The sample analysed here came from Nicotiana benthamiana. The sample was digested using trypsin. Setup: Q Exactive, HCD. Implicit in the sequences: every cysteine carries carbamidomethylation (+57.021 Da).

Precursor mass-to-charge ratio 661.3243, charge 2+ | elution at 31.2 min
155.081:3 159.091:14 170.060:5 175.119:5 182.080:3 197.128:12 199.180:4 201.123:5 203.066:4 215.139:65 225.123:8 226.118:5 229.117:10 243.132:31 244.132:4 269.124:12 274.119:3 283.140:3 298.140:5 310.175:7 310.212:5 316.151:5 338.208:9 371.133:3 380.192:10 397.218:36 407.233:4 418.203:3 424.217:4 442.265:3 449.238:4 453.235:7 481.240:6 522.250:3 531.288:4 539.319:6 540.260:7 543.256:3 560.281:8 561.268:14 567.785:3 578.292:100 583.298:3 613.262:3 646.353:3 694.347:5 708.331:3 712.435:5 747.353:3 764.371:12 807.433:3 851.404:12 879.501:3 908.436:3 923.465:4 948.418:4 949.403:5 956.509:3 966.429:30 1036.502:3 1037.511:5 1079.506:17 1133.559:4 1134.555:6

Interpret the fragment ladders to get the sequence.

The uncharged mass of the precursor at m/z 661.3243 (2+) is 1320.634 Da.

y series from the C-terminal end, starting value H2O + H+ (19.018):
y1 182.080: +163.062 = Y
y2 310.175: +128.095 = K
y3 424.217: +114.042 = N
y4 481.240: +57.023 = G
y5 578.292: +97.052 = P
y6 764.371: +186.079 = W
y7 851.404: +87.033 = S
y8 966.429: +115.025 = D
y9 1079.506: +113.077 = L/I
Beyond the last y ion, up to the whole peptide (MH+): 242.14 = a gap that fits E + L/I, or K + N (order open)

Combined: [242.14]LDSWPGNKY. These steps give only the mass of each gap. I and L are not distinguished.

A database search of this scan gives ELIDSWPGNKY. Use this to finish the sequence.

The gap of 242.14 is EL, calculated 242.127.
Whole peptide: calculated 1320.635 Da, measured 1320.634.

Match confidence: very high
Assigned peaks:
| m/z | ion |
|---|---|
| 155.081 | int. PG |
| 159.091 | imm W |
| 182.080 | y1 |
| 201.123 | int. ID-CO |
| 203.066 | int. DS |
| 215.139 | a2 |
| 225.123 | b2-H2O |
| 229.117 | int. ID |
| 243.132 | b2 |
| 269.124 | int. PGN |
| 274.119 | int. SW |
| 298.140 | int. IDS-H2O |
| 310.175 | y2 |
| 316.151 | int. IDS |
| 338.208 | b3-H2O |
| 397.218 | int. PGNK |
| 424.217 | y3 |
| 453.235 | b4-H2O |
| 481.240 | y4 |
| 540.260 | y9++ |
| 561.268 | y5-NH3 |
| 578.292 | y5 |
| 764.371 | y6 |
| 851.404 | y7 |
| 948.418 | y8-H2O |
| 949.403 | y8-NH3 |
| 966.429 | y8 |
| 1079.506 | y9 |